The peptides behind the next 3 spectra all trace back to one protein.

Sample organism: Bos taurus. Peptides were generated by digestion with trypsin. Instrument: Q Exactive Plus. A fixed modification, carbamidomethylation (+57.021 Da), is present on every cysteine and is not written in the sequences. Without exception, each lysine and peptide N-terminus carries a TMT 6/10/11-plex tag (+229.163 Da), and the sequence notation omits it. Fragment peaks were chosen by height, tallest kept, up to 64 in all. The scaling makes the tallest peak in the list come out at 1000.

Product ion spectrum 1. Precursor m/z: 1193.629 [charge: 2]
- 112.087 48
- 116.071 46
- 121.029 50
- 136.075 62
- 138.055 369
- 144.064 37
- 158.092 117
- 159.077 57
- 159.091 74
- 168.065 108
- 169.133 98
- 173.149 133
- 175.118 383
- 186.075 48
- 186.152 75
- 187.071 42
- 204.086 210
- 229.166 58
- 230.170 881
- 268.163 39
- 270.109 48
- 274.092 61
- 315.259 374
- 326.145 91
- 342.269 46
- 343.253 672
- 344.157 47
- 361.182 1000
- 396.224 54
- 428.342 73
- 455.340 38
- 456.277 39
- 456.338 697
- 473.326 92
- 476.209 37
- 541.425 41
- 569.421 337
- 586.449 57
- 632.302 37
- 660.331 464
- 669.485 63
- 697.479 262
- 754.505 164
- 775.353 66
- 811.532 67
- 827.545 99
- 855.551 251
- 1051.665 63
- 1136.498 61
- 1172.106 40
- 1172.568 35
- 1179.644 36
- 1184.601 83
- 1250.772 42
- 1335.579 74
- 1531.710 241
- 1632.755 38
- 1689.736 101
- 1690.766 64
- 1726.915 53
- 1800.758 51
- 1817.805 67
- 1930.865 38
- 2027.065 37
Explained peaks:
- 361.182: y3+
- 230.170: tag ion
- 456.338: b2+
- 343.253: b1+
- 660.331: y6+
- 175.118: y1+
- 315.259: a1+
- 569.421: b3+
- 697.479: b4+
- 855.551: b6+
- 1531.710: y14+
- 754.505: b5+
- 158.092: y1-NH3+
- 1335.579: y12+
- 428.342: a2+
- 1817.805: y17+
- 775.353: y7+
- 1051.665: b8+
- 669.485: a4+
- 1136.498: y10+
- 159.077: int(GT)
- 396.224: int(PVAQ)
- 1726.915: b14+
- 112.087: Imm-R-NH3
- 344.157: y3-NH3+
- 1250.772: b10+
- 187.071: int(DA)
- 541.425: a3+
- 268.163: int(PVA)
- 1632.755: y15+
- 476.209: y4+
Plausible peptides:
#1 ILLQGTPVAQMTEDAIDGER: 0.99

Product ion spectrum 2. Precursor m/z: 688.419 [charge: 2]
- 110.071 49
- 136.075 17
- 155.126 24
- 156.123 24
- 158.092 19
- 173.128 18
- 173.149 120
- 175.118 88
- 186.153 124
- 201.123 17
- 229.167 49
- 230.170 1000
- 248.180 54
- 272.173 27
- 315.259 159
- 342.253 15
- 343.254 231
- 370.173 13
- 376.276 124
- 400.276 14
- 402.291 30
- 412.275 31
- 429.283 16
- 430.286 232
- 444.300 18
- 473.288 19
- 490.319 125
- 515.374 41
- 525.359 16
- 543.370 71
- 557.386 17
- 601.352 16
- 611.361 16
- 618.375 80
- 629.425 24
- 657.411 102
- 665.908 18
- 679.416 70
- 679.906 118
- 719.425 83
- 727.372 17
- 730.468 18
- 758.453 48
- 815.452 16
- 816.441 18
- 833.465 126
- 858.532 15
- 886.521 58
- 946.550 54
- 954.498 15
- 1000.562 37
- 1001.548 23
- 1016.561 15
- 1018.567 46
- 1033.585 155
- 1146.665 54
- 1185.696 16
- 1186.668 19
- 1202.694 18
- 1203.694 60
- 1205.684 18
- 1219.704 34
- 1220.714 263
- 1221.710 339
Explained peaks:
- 230.170: tag ion
- 430.286: b2+
- 343.254: b1+
- 315.259: a1+
- 1033.585: y7+
- 833.465: y5+
- 490.319: y2+
- 376.276: y1+
- 679.906: parent-NH3++
- 657.411: b4+
- 719.425: y4+
- 618.375: y3+
- 543.370: b3+
- 679.416: parent-H2O++
- 886.521: b6+
- 946.550: y6+
- 758.453: b5+
- 515.374: a3+
- 1000.562: b7+
- 412.275: b2-H2O+
- 402.291: a2+
- 473.288: y2-NH3+
- 816.441: y5-NH3+
- 173.128: int(SI-CO)
- 730.468: a5+
- 201.123: int(SI)
- 525.359: b3-H2O+
- 601.352: y3-NH3+
- 815.452: y5-H2O+
- 1016.561: y7-NH3+
Plausible peptides:
#1 LSINTQNK: 0.99

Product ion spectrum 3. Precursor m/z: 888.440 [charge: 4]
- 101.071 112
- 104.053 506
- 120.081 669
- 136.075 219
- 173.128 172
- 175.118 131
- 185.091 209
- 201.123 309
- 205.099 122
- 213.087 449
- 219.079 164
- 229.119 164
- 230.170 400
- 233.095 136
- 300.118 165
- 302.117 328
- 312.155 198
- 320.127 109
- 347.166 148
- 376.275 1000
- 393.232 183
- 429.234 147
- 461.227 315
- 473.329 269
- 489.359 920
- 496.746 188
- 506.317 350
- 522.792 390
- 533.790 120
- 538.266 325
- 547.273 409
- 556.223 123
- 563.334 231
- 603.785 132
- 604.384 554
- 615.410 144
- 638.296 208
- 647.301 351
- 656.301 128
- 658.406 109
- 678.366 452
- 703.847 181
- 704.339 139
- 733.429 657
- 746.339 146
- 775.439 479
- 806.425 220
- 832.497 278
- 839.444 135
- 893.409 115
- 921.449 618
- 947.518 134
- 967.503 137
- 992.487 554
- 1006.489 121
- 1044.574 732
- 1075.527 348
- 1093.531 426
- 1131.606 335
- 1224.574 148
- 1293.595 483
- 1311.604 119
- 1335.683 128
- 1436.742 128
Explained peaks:
- 376.275: y1+
- 489.359: y2+
- 1044.574: y7+
- 120.081: Imm-F
- 733.429: y4+
- 921.449: b6+
- 992.487: b7+
- 604.384: y3+
- 104.053: Imm-M
- 1293.595: b10-H2O+
- 678.366: b4+
- 213.087: int(PD)
- 1093.531: b8+
- 230.170: tag ion
- 522.792: y7++
- 506.317: b2+
- 1075.527: b8-H2O+
- 1131.606: y8+
- 302.117: int(TMS-H2O)
- 201.123: int(SI)
- 832.497: y5+
- 563.334: b3+
- 806.425: b5+
- 136.075: Imm-Y
- 185.091: int(SP)
- 312.155: int(PDV)
- 393.232: b1+
- 173.128: int(SI-CO)
- 300.118: int(SPD)
- 219.079: int(MS)
- 229.119: int(LD)
- 1224.574: b9+
- 429.234: int(SILD)
- 233.095: int(TM)
- 947.518: y6+
- 1436.742: y11+
- 556.223: int(PDVED)
- 205.099: int(TM-CO)
- 1311.604: b10+
- 101.071: Imm-Q
- 320.127: int(TMS)
Plausible peptides:
#1 YLGDQDATMSILDISMMTGFSPDVEDLK: 0.99
Probably mixed in: FLYGEQVDGTAFVIFGVQDGDR, charge 3, m/z 888.12; its peaks: y1+ 175.118, y3+ 347.166, y7+ 746.339, b5+ 839.444, y8+ 893.409, b6+ 967.503, y9+ 1006.489

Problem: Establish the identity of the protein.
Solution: Complement C3 (C3, Q2UVX4).